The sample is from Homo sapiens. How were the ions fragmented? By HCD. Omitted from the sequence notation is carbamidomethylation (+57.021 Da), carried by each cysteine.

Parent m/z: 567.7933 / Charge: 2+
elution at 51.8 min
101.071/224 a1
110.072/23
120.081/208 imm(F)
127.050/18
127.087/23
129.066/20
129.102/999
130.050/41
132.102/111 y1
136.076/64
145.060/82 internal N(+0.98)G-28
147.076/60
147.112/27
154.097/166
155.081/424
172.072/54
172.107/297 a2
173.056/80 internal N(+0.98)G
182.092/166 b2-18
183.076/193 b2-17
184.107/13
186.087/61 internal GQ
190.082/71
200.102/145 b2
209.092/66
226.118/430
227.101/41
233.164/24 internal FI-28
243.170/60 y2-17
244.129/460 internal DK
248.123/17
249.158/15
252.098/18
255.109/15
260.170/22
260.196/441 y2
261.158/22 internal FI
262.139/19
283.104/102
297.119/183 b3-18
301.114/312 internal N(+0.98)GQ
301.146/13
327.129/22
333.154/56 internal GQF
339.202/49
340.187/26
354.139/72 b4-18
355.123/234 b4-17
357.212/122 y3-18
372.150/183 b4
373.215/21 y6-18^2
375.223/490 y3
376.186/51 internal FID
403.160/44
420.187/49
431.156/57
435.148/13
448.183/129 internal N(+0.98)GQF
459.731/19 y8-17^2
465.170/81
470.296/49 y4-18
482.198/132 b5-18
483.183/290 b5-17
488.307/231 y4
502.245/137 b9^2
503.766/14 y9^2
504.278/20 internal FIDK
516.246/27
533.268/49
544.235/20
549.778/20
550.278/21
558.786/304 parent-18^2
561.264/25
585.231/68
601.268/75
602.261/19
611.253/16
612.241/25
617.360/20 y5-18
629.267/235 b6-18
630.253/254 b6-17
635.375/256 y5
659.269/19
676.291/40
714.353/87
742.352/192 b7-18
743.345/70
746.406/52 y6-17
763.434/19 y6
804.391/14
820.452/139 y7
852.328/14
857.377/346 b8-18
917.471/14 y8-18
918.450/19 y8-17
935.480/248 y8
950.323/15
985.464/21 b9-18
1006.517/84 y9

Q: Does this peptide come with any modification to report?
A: Yes, the peptide has deamidation on N3.

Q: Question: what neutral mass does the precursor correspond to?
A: It is 1133.572 Da, since (m/z − 1.00728) × 2 gives that value.

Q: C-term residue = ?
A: Residue: leucine or isoleucine (L/I).

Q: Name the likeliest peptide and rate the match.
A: QAN(+0.98)GQFIDKL (prob. 99%)

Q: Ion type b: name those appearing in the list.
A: b2, b4 and b9.

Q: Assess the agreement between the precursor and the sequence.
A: With a calculated m/z of 567.7931, the error comes to +0.3 ppm.

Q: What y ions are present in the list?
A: y1, y2, y3, y4, y5, y6, y7, y8 and y9.